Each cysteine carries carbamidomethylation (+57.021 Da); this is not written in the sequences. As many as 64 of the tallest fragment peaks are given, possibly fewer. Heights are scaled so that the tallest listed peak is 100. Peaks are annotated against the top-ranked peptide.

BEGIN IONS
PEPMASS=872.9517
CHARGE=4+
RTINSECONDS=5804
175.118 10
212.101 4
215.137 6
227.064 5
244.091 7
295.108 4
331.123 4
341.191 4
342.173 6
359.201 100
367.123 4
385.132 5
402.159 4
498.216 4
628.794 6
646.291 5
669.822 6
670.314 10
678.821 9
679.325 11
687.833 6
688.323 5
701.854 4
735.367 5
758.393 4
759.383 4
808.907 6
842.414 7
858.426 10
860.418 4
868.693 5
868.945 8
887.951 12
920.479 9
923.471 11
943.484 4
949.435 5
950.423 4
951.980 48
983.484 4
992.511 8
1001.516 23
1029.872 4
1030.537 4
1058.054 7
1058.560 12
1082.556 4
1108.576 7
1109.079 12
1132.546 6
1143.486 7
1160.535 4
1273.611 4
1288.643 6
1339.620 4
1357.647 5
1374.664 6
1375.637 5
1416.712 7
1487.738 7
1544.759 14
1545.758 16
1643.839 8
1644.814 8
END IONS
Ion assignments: 175.118 = y1 | 359.201 = y3 | 920.479 = y8 | 1132.546 = y10 | 1288.643 = y11 | 701.854 = y13 2+ | 758.393 = y14 2+ | 808.907 = y15 2+ | 887.951 = y17 2+ | 923.471 = y18 2+ | 951.980 = y19 2+ | 1001.516 = y20 2+ | 1058.054 = y21 2+ | 1108.576 = y22 2+ | 1029.872 = y29 3+ | 1082.556 = y31 3+ | 244.091 = b2 | 331.123 = b3 | 402.159 = b4 | 949.435 = b8 | 1160.535 = b10 | 1273.611 = b11 | 1374.664 = b12 | 687.833 = b12 2+ | 1487.738 = b13 | 1643.839 = b15 | 341.191 = y3-H2O | 342.173 = y3-NH3 | 992.511 = y20-H2O 2+ | 227.064 = b2-NH3 | 385.132 = b4-NH3 | 498.216 = b5-NH3 | 1143.486 = b10-NH3 | 628.794 = b11-NH3 2+ | 678.821 = b12-H2O 2+ | 679.325 = b12-NH3 2+ | 735.367 = b13-H2O 2+ | 868.693 = precursor-NH3 4+ | 212.101 = int PN | 215.137 = int LT | 868.945 = precursor-NH3 4+ iso1 | 1058.560 = y21 2+ iso1 | 1109.079 = y22 2+ iso1
Top hit: QDSAIYRDPNLTLVGAGTTLGGRPDYALVDPSR
Estimated confidence: secure
Calculated monoisotopic mass: 3487.7696 Da; Precursor mass error: +2.3 ppm; Explained intensity: 76%; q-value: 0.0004

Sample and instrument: The peptides come from proteins digested with trypsin. Instrument for these spectra: Q Exactive.